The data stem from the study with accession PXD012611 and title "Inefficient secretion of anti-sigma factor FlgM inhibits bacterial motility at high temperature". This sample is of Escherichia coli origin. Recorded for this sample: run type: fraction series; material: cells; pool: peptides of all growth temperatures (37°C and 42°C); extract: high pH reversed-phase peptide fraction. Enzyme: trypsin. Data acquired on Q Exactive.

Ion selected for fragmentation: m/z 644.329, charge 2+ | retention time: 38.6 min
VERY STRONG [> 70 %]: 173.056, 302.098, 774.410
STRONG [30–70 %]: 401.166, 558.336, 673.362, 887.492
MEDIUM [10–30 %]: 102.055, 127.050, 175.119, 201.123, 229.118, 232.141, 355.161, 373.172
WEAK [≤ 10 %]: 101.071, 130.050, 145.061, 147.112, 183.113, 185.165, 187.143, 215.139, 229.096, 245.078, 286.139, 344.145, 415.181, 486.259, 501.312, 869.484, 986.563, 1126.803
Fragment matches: immonium E (102.06), a2 (145.06), b2 (173.06), y1 (175.12), int. LT-CO (187.14), int. EV-CO (201.12), int. LT (215.14), int. EV (229.12), y2 (232.14), int. DE (245.08), b3 (302.10), int. DEV (344.15), a4 (373.17), b4 (401.17), y5 (501.31), y6 (558.34), y7 (673.36), y8 (774.41), y9-H2O (869.48), y9 (887.49), y10 (986.56)
First choice: GDEVLTN[+0.9840]GGLVGR (prob. 99%)
Mods: deamidation on N7
Formula: C53H90N16O21
Calculated mass: 1286.6466 Da
Matched intensity: 88%
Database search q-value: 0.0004
Protein match: Sec translocon accessory complex subunit YajC (yajC, P0ADZ9)
Position in protein: 59-71
Observed mass: 1286.643 Da
Order not fixed by the main ion series: G1-D2, G9-V11